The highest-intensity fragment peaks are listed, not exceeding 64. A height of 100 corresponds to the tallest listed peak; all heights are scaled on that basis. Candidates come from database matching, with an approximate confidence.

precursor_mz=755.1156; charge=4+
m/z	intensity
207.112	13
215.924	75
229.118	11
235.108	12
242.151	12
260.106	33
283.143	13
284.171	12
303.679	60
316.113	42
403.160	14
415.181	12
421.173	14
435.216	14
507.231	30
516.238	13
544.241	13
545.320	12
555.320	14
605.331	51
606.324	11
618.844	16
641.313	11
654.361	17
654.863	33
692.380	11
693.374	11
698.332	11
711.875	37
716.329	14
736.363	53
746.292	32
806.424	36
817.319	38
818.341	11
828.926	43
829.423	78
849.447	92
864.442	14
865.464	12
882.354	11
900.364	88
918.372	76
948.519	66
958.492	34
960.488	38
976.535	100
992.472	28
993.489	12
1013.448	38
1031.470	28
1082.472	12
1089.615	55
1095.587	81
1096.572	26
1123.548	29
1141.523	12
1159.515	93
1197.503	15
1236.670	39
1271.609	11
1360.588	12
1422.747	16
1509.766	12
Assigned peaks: 284.171 = y2 | 555.320 = y5 | 692.380 = y6 | 806.424 = y7 | 976.535 = y9 | 1089.615 = y10 | 1236.670 = y11 | 618.844 = y11²⁺ | 654.361 = y12²⁺ | 1422.747 = y13 | 711.875 = y13²⁺ | 1509.766 = y14 | 828.926 = y15²⁺ | 864.442 = y16²⁺ | 746.292 = b6 | 817.319 = b7 | 918.372 = b8 | 1031.470 = b9 | 516.238 = b9²⁺ | 1159.515 = b11 | 900.364 = b8-H2O | 1013.448 = b9-H2O | 507.231 = b9-H2O²⁺ | 1141.523 = b11-H2O | 207.112 = int. YA-CO | 235.108 = int. YA | 242.151 = int. LAG | 260.106 = int. AGM | 421.173 = int. AFSN[Deamidated] | 829.423 = y15²⁺ isotope
Plausible peptides:
* ENMHYAATLAGMAFSN[Deamidated]AFLGINHSLAHK (confident, 98%)
PTMs: deamidation on N16; Molecular formula: C134H201N37O39S2; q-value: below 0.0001; Protein match: Aldehyde-alcohol dehydrogenase (adhE, A0AAX1K2M4); Residues: 730-757; Measured neutral mass: 3016.433 Da; Order not shown by the fragments: E1-A6, A10-G11, G20-I21, S24-A26, H27-K28

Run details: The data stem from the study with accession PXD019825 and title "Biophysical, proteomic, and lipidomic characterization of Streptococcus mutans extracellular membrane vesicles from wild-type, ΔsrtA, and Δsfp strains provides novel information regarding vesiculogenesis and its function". Sample source (organism): Streptococcus mutans serotype C. Experimental condition: material: cytoplasmic membrane; medium: Terleckyj defined medium; genotype: wild type. Enzyme: trypsin. Spectra were acquired on Q Exactive HF.